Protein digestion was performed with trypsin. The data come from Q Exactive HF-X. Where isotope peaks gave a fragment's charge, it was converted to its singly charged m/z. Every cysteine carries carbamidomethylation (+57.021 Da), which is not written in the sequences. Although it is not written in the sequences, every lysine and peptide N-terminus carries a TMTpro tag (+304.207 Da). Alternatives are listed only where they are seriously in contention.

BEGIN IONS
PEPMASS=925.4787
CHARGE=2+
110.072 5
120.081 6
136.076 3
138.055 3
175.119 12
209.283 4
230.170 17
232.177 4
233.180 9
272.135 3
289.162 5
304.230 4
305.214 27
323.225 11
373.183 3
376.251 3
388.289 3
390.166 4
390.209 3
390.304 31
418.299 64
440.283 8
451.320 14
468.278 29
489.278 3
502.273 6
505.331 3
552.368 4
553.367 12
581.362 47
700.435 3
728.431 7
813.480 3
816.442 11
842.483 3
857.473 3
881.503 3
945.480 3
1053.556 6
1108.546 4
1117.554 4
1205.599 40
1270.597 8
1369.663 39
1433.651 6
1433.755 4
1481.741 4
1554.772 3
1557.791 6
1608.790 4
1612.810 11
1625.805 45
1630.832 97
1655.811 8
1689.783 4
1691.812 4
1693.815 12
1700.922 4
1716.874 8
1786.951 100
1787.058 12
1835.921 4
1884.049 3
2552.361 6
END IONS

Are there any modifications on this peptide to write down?
Yes. What should be reported: oxidation on M6.

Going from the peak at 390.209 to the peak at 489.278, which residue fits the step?
The residue matching the gap of 99.069 is valine (V), residue mass 99.068.

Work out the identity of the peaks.
418.299 b1; 581.362 b2; 1205.599 y10-CH4SO; 390.304 a1; 305.214 intact tag; 175.119 y1; 553.367 a2; 816.442 y7-CH4SO; 1053.556 b6-CH4SO; 289.162 y2; 390.166 internal-PYE; 1117.554 b6; 1108.546 y9-CH4SO; 390.209 y3; 373.183 y3-NH3; 945.480 y8-CH4SO; 136.076 Imm-Y; 272.135 y2-NH3; 489.278 y4

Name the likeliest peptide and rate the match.
1) IYPYEM(+15.99)LMVTNR (high)

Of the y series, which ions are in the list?
y1, y2, y3 and y4.